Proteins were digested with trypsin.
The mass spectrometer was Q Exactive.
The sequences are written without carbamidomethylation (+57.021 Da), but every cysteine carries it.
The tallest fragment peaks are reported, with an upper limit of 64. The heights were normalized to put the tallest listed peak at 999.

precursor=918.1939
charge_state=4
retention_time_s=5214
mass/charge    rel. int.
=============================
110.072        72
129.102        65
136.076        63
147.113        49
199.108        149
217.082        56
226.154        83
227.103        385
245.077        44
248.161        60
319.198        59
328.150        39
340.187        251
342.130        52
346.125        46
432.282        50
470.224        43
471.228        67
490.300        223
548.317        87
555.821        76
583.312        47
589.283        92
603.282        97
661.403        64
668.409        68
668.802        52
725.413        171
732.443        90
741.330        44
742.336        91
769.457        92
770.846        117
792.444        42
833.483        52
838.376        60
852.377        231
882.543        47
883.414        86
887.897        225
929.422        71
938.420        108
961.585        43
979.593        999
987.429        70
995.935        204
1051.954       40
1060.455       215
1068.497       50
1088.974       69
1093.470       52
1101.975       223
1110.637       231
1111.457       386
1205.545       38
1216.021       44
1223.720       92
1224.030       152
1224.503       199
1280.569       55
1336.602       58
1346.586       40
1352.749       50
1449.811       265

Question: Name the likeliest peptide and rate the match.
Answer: KPEDIGAGDQGHMFGYATDETPELMPLTHVLATK
Conf.: high

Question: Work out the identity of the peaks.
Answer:
110.072,imm(H)
129.102,y1-H2O
136.076,imm(Y)
147.113,y1
199.108,int(TP)
217.082,int(TD)
226.154,b2
227.103,b4-NH3++
245.077,int(ED)
248.161,y2
319.198,y3
328.150,int(ETP)
340.187,int(PEL)
342.130,int(PED)
346.125,int(TDE)
432.282,y4
470.224,b4
471.228,int(PELM)
490.300,y9++
548.317,int(PLTHV)
555.821,y10++
583.312,b5
603.282,b12++
661.403,int(PLTHVL)
668.409,y6
668.802,b13++
725.413,y13++
742.336,b14++
769.457,y7
770.846,b15++
852.377,b16++
882.543,y8
883.414,b9
887.897,b17++
929.422,b18-H2O++
938.420,b18++
961.585,y9-H2O
979.593,y9
987.429,b19-NH3++
995.935,b19++
1060.455,b20++
1068.497,b11
1101.975,b21-H2O++
1110.637,y10
1205.545,b12
1223.720,y11
1224.030,b23++
1280.569,b24++
1336.602,b13
1352.749,y12
1449.811,y13

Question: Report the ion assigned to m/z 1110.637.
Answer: What appears at m/z 1110.637 is y10, namely the last 10 residues (MPLTHVLATK), charge 1+.

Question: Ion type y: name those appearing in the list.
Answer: y1, y2, y3, y4, y6, y7, y8, y9, y10, y11, y12 and y13.